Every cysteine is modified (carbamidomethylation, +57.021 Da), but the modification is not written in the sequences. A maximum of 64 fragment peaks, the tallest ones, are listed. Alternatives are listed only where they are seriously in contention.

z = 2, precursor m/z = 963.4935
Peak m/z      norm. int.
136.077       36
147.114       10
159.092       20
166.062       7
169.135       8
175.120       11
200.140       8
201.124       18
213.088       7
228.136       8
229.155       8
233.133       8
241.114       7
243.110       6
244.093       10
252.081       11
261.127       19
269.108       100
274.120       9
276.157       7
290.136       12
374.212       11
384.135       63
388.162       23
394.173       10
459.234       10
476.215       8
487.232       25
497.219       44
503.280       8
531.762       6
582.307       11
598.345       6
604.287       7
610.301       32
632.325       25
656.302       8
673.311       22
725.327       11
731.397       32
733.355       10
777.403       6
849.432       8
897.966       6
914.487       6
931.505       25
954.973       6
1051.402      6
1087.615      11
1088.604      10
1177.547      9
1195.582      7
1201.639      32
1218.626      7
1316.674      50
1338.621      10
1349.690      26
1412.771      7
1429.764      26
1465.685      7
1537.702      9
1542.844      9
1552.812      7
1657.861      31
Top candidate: MHDLIDNGVTVVENLEK 99%
Mods: none
Elemental formula: C82H136N22O29S
Precursor error: +8.3 ppm
Taxon: Nematostella vectensis
Observed mass: 1924.972 Da
Residues the ladder does not order: G8-V9, T10-V11
Interpreted peaks: [(147.114, "y1"), (200.140, "NL-CO internal"), (201.124, "VT internal"), (228.136, "NL internal"), (241.114, "a2"), (244.093, "EN internal"), (269.108, "b2"), (276.157, "y2"), (384.135, "b3"), (497.219, "b4"), (503.280, "y4"), (582.307, "a5"), (610.301, "b5"), (632.325, "y5"), (725.327, "b6"), (731.397, "y6"), (897.966, "y16++"), (914.487, "y8-NH3"), (931.505, "y8"), (954.973, "prec-NH3++"), (1087.615, "y10"), (1177.547, "b11-H2O"), (1195.582, "b11"), (1201.639, "y11"), (1316.674, "y12"), (1429.764, "y13"), (1537.702, "b14"), (1542.844, "y14"), (1657.861, "y15")]

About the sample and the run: The material is from Nematostella vectensis. The enzyme used for digestion was trypsin. Instrument: Q Exactive; fragmentation: HCD.